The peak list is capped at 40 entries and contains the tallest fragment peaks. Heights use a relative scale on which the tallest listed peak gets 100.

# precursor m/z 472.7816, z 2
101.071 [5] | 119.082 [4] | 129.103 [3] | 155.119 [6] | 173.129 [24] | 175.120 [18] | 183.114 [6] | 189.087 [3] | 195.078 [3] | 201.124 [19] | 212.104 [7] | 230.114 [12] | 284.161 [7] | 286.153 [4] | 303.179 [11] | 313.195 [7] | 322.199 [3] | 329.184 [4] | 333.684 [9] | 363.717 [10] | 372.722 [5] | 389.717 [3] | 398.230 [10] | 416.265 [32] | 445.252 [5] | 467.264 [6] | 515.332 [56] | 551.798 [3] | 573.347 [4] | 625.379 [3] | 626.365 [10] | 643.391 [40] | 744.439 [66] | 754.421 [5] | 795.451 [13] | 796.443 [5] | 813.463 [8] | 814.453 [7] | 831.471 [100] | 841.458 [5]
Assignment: ISTQVLQR
Confidence: secure
Mods: none | Share of listed intensity explained: 82% | Cleavages seen: 7 of 7 | Neutral mass: 943.549 Da
Ion assignments:
101.071 [5] "imm(Q)" | 119.082 [4] "none" | 129.103 [3] "none" | 155.119 [6] "none" | 173.129 [24] "a2" | 175.120 [18] "y1" | 183.114 [6] "b2-18" | 189.087 [3] "ST internal" | 195.078 [3] "none" | 201.124 [19] "b2" | 212.104 [7] "TQ-18 internal" | 230.114 [12] "TQ internal" | 284.161 [7] "b3-18" | 286.153 [4] "y2-17" | 303.179 [11] "y2" | 313.195 [7] "none" | 322.199 [3] "y5(2+)" | 329.184 [4] "TQV internal" | 333.684 [9] "none" | 363.717 [10] "y6-18(2+)" | 372.722 [5] "y6(2+)" | 389.717 [3] "none" | 398.230 [10] "none" | 416.265 [32] "y3" | 445.252 [5] "none" | 467.264 [6] "none" | 515.332 [56] "y4" | 551.798 [3] "none" | 573.347 [4] "none" | 625.379 [3] "none" | 626.365 [10] "y5-17" | 643.391 [40] "y5" | 744.439 [66] "y6" | 754.421 [5] "none" | 795.451 [13] "none" | 796.443 [5] "none" | 813.463 [8] "y7-18" | 814.453 [7] "none" | 831.471 [100] "y7" | 841.458 [5] "none"

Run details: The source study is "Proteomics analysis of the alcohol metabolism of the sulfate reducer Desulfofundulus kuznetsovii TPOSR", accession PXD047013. Sample origin: Desulfofundulus sp. TPOSR. Recorded for this sample: strain: TPOSR (DSM 110707); genome: GCF_011393055.1; material: cells; treatment: lactate (20 mM) as electron donor; time: mid-exponential phase. Digestion enzyme: trypsin. Run on Orbitrap Exploris 480, fragmented with HCD.